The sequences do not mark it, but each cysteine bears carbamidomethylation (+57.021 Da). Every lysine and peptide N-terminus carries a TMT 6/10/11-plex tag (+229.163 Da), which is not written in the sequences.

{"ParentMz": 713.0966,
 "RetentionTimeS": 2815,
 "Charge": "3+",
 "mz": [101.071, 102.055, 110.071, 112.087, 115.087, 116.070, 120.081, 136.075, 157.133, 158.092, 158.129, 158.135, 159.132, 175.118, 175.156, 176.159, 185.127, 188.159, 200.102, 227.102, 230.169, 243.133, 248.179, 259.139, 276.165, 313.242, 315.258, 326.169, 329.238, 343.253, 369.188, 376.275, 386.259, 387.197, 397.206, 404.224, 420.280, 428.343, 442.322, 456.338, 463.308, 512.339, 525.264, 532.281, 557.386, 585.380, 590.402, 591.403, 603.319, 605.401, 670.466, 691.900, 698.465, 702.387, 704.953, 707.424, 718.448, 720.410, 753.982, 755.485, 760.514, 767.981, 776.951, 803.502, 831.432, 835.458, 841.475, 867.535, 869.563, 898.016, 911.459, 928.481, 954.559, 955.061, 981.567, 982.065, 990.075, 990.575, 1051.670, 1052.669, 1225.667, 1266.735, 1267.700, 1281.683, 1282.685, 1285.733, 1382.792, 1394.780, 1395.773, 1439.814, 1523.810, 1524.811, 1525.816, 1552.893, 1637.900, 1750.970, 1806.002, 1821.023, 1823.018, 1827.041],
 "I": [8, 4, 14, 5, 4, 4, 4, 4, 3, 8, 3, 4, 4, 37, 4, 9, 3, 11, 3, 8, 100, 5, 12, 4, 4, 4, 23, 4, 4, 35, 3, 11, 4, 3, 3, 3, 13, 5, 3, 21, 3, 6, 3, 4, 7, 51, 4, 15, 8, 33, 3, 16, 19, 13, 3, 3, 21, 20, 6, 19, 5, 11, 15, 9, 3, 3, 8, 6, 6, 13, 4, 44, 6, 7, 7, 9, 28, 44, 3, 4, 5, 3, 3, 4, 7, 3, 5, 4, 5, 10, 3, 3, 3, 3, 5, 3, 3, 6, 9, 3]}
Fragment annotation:
y1: 175.12
y2: 276.17
y3: 404.22
y4: 532.28
y5: 603.32
y6: 702.39
y7: 831.43
y8: 928.48
y9: 1285.73
y10: 1382.79
y10 2+: 691.90
y11: 1439.81
y11 2+: 720.41
y12: 1552.89
y12 2+: 776.95
y13 2+: 841.48
y14 2+: 898.02
b1: 343.25
b2: 456.34
b3: 585.38
b4: 698.47
b5: 755.49
b7 2+: 605.40
b9 2+: 718.45
b10 2+: 767.98
b11 2+: 803.50
b12 2+: 867.54
y1-NH3: 158.09
y2-NH3: 259.14
y3-NH3: 387.20
y8-NH3: 911.46
a1: 315.26
a2: 428.34
a3: 557.39
a4: 670.47
parent-NH3 3+: 707.42
AQ internal: 200.10
PE internal: 227.10
LE internal: 243.13
PEV internal: 326.17
ELGP internal: 397.21
GPK internal: 512.34
PEVAQ internal: 525.26
immonium Q: 101.07
immonium E: 102.06
immonium R-NH3: 112.09
intact tag: 230.17
Rank 1: LLELGPKPEVAQQTR
P(correct): 99%
Elemental formula: C90[13C]8H167N23[15N]2O27
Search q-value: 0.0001
Neutral mass: 2136.268 Da

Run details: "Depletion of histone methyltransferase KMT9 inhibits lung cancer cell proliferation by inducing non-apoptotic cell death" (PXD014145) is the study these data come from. The sample derives from Homo sapiens. Conditions of this sample: strain: A549; material: cells; time: 3 days after transfection; medium: DMEM with 10% fetal calf serum; mixed conditions: siControl and siKMT9alpha knock-down, 4 replicates each. Protease used: trypsin. Fragmentation by HCD; spectra measured on Q Exactive.